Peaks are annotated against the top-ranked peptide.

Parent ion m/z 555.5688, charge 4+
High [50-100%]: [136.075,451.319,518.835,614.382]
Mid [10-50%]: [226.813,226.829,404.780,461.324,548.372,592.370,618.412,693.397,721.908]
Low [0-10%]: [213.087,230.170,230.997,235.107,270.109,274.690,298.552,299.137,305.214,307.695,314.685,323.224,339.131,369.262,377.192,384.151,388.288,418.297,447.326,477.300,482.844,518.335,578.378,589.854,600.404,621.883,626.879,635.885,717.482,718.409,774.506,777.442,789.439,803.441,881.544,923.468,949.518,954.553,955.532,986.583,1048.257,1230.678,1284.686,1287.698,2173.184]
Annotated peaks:
imm Y 136.075
int FS 235.107
intact tag 305.214
y2^2+ 307.695
b1^2+ 369.262
b2^2+ 404.780
y1 451.319
b3^2+ 461.324
b4^2+ 518.835
b5^2+ 592.370
y2 614.382
b6-H2O^2+ 626.879
b6^2+ 635.885
b7^2+ 693.397
b8^2+ 721.908
y3 777.442
b9^2+ 803.441
Ranking: {"[TMTpro]-K[TMTpro]AIDFSDGYYK[TMTpro]": "very high"}
PTMs: a TMTpro tag on the N-terminus, a TMTpro tag on K1 and a TMTpro tag on K11 | Calculated mass: 2218.2456 Da | Precursor neutral mass: 2218.246 Da

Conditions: The proteins underwent trypsin digestion. These spectra were measured on Orbitrap Fusion Lumos.